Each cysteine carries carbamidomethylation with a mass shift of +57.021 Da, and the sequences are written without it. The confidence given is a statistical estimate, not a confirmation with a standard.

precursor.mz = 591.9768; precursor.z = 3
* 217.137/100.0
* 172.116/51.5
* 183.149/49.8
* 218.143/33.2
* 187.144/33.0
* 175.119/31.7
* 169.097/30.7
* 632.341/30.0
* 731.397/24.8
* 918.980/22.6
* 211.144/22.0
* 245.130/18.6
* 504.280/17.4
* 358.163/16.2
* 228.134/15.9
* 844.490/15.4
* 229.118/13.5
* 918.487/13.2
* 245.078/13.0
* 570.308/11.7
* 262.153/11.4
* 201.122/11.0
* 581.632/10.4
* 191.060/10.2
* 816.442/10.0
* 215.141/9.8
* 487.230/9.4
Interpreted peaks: 175.12 (y1); 262.15 (y2); 504.28 (y4); 632.34 (y5); 731.40 (y6); 844.49 (y7); 215.14 (b2); 187.14 (a2)
Assignment: TINDNICVLVQIESR
Confidence: very high
Modified residues: only the fixed ones | Molecular formula: C74H128N22O26S | Error: -0.3 ppm | Explained intensity: 27% | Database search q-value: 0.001 | Protein match: Alpha-dehydro-beta-deoxy-D-glucarate aldolase (garL, Q1LMW0) | Protein's organism: Cupriavidus metallidurans | Observed mass: 1772.909 Da | Residues the ladder does not order: T1-I2, N3-V8, I12-E13

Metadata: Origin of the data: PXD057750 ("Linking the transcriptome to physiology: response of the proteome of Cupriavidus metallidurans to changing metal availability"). Organism(s): Cupriavidus metallidurans CH34. The sample: medium: Tris-buffered mineral salt medium with sodium gluconate. Protease used: trypsin. Acquisition: HCD on Orbitrap Exploris 480.